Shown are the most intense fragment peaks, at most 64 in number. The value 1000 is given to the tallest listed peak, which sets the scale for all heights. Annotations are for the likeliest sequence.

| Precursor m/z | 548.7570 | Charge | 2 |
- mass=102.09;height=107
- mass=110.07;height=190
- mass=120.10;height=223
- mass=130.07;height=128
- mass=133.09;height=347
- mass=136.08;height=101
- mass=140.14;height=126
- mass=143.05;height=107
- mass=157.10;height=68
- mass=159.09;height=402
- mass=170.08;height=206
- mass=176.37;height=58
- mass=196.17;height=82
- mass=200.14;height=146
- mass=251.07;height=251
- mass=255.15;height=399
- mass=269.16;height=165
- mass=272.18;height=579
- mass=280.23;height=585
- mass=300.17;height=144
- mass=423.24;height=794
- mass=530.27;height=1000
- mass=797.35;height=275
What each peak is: 269.16 is y2 +HL; 423.24 is y4 +PG; 797.35 is y8; 300.17 is b2 +WL; 272.18 is a2; 110.07 is immonium H; 159.09 is immonium W
Leading candidate: WLGC[+45.9877]PAPGHL
Reliability: 0.55
Measured neutral mass: 1095.499 Da

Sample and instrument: The sample originates from Homo sapiens. Recorded for this sample: material: amniotic fluid. Digested with trypsin. Acquisition was done on Orbitrap Exploris 480.